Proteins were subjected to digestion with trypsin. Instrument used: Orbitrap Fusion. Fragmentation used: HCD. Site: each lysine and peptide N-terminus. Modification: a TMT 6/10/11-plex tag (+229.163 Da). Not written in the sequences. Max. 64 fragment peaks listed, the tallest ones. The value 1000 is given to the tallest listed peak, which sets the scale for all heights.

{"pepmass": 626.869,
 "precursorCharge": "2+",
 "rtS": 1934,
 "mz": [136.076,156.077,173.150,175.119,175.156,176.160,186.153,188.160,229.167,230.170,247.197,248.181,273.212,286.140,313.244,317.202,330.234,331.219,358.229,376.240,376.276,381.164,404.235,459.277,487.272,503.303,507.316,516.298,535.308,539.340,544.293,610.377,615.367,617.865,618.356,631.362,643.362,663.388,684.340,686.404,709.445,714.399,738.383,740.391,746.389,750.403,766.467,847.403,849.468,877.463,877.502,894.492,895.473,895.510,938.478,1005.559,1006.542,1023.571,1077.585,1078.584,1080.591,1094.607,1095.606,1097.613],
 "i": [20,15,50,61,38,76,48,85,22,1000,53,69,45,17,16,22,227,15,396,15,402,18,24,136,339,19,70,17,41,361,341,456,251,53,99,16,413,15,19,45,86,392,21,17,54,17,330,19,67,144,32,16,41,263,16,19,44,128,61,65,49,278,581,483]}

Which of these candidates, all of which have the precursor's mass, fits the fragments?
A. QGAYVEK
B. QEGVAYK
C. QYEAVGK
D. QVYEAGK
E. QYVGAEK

Answer: B

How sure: very strong
Ions assigned: immonium Y 136.076, tag ion 230.170, internal EGV 286.140, a1 330.234, b1 358.229, y1 376.276, a2 459.277, b2 487.272, a3 516.298, y2 539.340, b3 544.293, y3 610.377, a4 615.367, precursor-H2O 2+ 617.865, precursor-NH3 2+ 618.356, b4 643.362, a5 686.404, y4 709.445, b5 714.399, y5 766.467, a6 849.468, b6 877.463, y6-H2O 877.502, y6 895.510